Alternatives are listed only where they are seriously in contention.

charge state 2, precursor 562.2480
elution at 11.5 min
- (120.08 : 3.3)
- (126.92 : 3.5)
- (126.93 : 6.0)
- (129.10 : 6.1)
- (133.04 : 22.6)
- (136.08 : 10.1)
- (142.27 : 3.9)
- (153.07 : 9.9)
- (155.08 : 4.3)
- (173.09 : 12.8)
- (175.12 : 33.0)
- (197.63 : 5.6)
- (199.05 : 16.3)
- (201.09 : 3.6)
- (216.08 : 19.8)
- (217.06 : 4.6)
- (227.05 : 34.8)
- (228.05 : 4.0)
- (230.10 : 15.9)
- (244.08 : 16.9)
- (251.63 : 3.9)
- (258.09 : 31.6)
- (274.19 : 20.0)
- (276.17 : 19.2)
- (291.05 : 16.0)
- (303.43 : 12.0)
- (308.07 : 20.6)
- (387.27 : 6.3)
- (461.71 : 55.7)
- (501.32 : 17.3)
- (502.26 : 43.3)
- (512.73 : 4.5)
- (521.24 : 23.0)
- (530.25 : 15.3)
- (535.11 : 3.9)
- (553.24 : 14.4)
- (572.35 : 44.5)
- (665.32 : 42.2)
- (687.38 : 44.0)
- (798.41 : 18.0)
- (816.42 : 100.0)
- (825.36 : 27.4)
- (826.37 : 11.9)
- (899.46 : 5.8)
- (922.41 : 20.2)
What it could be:
1) C[+57.0215]M[+15.9949]EDANIVR (high)
Mods: carbamidomethylation on C1 and oxidation on M2 | Chemical formula: C43H74N14O17S2 | Monoisotopic mass: 1122.4798 Da | Error: +1.5 ppm | Share of listed intensity explained: 44% | Bonds covered: 7 of 8 | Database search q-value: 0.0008 | Protein match: Putative T4-type lysozyme 1 (AWC38_SpisGene2664, A0A2B4SVD8) | Taxon: Stylophora pistillata | Observed mass: 1122.481 Da
Annotation: a1 = 133.04, y1 = 175.12, b2-CH4SO = 244.08, y2 = 274.19, b2 = 308.07, y3 = 387.27, y4 = 501.32, precursor-CH4SO 2+ = 530.25, precursor-H2O 2+ = 553.24, y5 = 572.35, y6 = 687.38, y7-H2O = 798.41, y7 = 816.42, y8-CH4SO = 899.46

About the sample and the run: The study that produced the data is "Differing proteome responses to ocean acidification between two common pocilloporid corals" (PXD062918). The biological material was derived from Stylophora pistillata. Experimental condition: material: whole body tissue; treatment: seawater pCO2 ~940 ppm; time: 62 days; medium: seawater at 28 C; method: Q Exactive HF, label-free. Proteolysis was carried out with trypsin. Fragmentation: HCD.